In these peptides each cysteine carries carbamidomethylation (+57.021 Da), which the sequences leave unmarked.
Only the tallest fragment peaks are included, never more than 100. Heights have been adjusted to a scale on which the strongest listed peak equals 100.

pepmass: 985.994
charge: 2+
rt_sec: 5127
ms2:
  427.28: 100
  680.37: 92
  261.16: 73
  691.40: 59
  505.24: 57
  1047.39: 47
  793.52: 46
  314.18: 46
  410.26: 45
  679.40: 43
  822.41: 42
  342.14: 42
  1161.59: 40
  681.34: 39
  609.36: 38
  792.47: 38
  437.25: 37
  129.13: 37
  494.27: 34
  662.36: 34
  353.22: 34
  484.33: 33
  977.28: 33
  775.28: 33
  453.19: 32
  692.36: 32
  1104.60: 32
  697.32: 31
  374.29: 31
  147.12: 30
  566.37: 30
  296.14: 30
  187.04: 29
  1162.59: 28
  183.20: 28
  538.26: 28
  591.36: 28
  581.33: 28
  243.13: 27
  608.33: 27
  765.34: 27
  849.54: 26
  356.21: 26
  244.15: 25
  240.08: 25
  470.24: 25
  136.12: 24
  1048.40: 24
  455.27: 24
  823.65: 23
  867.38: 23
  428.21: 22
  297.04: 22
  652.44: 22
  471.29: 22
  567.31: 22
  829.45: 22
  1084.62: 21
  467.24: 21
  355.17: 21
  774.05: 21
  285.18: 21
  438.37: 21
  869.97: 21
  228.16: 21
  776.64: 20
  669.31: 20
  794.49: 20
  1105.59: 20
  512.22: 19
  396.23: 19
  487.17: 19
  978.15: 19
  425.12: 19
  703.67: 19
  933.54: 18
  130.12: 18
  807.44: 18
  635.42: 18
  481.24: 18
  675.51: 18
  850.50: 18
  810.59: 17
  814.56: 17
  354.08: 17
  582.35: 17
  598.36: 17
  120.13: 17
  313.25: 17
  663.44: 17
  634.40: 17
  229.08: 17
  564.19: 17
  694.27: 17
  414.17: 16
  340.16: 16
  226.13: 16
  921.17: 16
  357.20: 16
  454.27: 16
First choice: GGLGGLGNALGGPQMGEMLNK, probability 99%
Matched intensity: 51%; Cleavages seen: 16 of 20; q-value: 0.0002; Source protein: Signal recognition particle protein (ffh, A0ABU5LNY2); Neutral mass: 1969.973 Da
Ions assigned: 147.12 (y1); 261.16 (y2); 374.29 (y3); 505.24 (y4); 634.40 (y5); 691.40 (y6); 822.41 (y7); 1047.39 (y9); 1104.60 (y10); 1161.59 (y11); 581.33 (y11++); 228.16 (b3); 285.18 (b4); 342.14 (b5); 455.27 (b6); 512.22 (b7); 697.32 (b9); 810.59 (b10); 867.38 (b11); 129.13 (y1-H2O); 243.13 (y2-H2O); 356.21 (y3-H2O); 437.25 (b6-H2O); 494.27 (b7-H2O); 608.33 (b8-H2O); 679.40 (b9-H2O); 680.37 (b9-NH3); 792.47 (b10-H2O); 849.54 (b11-H2O); 314.18 (a5); 427.28 (a6); 484.33 (a7); 598.36 (a8); 977.28 (precursor-H2O++); 681.34 (b9-NH3 isotope); 692.36 (y6 isotope); 850.50 (b11-H2O isotope); 1048.40 (y9 isotope); 1105.59 (y10 isotope); 1162.59 (y11 isotope)

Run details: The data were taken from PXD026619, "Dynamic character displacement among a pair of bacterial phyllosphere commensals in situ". The study covers Rhizobium sp. Leaf68 and Sphingomonas sp. Leaf257. Protease: trypsin. Run on Orbitrap Fusion, fragmented with HCD. Fragment masses are of low resolution, good to about 0.5 m/z.